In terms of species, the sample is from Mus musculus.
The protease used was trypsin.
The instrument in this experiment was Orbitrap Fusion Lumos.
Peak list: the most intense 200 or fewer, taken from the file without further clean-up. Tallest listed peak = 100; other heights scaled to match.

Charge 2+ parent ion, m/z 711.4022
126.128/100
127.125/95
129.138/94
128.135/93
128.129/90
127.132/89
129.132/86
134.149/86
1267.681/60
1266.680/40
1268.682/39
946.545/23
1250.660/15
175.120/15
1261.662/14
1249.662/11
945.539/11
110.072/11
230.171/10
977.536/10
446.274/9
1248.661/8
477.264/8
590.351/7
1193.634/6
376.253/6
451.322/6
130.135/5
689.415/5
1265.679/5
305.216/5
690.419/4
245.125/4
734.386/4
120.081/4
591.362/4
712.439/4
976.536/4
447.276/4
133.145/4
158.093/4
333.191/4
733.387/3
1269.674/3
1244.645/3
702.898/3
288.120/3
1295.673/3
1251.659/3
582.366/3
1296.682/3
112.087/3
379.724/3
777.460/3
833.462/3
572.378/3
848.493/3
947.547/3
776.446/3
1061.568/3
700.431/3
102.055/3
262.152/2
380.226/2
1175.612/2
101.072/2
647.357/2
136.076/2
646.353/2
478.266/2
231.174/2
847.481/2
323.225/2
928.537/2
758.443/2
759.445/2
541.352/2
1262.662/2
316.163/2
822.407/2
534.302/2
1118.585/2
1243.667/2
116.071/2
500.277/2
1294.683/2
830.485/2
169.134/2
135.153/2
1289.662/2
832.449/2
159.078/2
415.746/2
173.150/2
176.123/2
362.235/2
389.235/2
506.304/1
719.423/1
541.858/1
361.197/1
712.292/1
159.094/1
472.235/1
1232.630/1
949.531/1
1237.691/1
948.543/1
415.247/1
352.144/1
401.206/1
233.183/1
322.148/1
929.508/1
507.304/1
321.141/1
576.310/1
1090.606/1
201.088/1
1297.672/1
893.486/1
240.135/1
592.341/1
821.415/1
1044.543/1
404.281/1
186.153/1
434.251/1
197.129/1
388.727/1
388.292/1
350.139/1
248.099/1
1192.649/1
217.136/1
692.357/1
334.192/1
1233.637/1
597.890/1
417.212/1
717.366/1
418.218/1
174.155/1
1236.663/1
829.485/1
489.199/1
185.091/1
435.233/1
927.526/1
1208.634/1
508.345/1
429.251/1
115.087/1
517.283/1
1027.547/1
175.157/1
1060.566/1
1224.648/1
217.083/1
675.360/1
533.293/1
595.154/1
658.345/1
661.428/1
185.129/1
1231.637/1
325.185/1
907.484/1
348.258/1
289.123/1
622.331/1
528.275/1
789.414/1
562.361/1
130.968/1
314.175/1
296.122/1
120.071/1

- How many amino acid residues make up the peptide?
  Its length is 11 residues.

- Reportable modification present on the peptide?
  Yes. Modification entry: a TMTpro tag on the N-terminus.

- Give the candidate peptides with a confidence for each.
  (tmtpro)-GDLVSAEIASR (99%)

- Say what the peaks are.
  y1 at 175.120, y2 at 262.152, y3 at 333.191, y4 at 446.274, y6 at 646.353, y7 at 733.387, y8 at 832.449, y9 at 945.539, y10 at 1060.566, b1 at 362.235, b2 at 477.264, b3 at 590.351, b4 at 689.415, b5 at 776.446, b6 at 847.481, b7 at 976.536, y1-NH3 at 158.093, y2-NH3 at 245.125, y3-NH3 at 316.163, y4-NH3 at 429.251, y9-H2O at 927.526, b5-H2O at 758.443, b6-H2O at 829.485, a3 at 562.361, prec-NH3^2 at 702.898, int. SAE at 288.120, int. SAEI at 401.206, immonium E at 102.055, immonium R-NH3 at 112.087, tag ion at 305.216, tag reporter at 126.128, tag reporter at 127.125, tag reporter at 127.132, tag reporter at 128.129, tag reporter at 128.135, tag reporter at 129.132, tag reporter at 129.138, tag reporter at 130.135, tag reporter at 133.145, tag reporter at 134.149, tag reporter at 135.153, y1 13C at 176.123, int. SAE 13C at 289.123, y3 13C at 334.192, y4 13C at 447.276, b2 13C at 478.266, b4 13C at 690.419, b5-H2O 13C at 759.445